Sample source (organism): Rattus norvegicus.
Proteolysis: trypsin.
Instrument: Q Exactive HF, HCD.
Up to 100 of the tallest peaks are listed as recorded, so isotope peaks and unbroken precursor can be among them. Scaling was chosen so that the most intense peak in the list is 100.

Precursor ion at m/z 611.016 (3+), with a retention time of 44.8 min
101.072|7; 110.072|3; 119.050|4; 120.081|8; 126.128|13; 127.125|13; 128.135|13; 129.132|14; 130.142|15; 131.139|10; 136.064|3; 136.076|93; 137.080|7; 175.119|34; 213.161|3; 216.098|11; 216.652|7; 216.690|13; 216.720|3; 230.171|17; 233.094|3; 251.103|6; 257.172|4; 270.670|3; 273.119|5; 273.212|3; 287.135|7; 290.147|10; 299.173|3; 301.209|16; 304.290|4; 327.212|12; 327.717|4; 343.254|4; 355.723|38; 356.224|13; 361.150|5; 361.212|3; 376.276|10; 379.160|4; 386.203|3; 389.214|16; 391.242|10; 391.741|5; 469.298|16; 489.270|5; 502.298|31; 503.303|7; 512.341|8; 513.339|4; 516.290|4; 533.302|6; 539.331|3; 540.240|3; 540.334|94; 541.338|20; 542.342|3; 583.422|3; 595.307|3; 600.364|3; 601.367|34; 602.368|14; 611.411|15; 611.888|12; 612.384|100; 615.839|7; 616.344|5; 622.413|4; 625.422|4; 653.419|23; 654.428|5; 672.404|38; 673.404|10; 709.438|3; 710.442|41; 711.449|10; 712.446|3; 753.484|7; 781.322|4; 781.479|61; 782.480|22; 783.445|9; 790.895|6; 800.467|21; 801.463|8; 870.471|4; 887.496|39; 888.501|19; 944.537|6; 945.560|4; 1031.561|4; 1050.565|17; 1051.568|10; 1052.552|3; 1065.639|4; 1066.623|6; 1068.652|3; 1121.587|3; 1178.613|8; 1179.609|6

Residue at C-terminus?
R = arginine.

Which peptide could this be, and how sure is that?
1. [TMT6plex]-APAAIGAYSQAVLVDR	0.99

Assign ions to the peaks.
immonium Q 101.072; reporter ion 126.128; reporter ion 127.125; reporter ion 128.135; reporter ion 129.132; reporter ion 130.142; reporter ion 131.139; immonium Y 136.076; immonium Y M+1 137.080; y1 175.119; int. VL 213.161; int. SQ 216.098; cleaved tag 230.171; int. YS-H2O 233.094; int. YS 251.103; y2-NH3 273.119; a1 273.212; int. SQA 287.135; y2 290.147; int. QAV 299.173; b1 301.209; int. YSQ-H2O 361.150; int. YSQ 379.160; int. SQAV 386.203; y3 389.214; b3 469.298; y4 502.298; y4 M+1 503.303; a4 512.341; a4 M+1 513.339; b4 540.334; b4 M+1 541.338; b4 M+2 542.342; y5 601.367; y5 M+1 602.368; a5 625.422; b5 653.419; b5 M+1 654.428; y6 672.404; y6 M+1 673.404; b6 710.442; b6 M+1 711.449; b6 M+2 712.446; a7 753.484; b7 781.479; b7 M+1 782.480; y7-NH3 783.445; y7 800.467; y7 M+1 801.463; y8-NH3 870.471; y8 887.496; y8 M+1 888.501; b8 944.537; b9 1031.561; y9 1050.565; y9 M+1 1051.568; y10 1121.587; y11 1178.613; y11 M+1 1179.609

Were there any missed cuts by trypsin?
Missed sites: 0.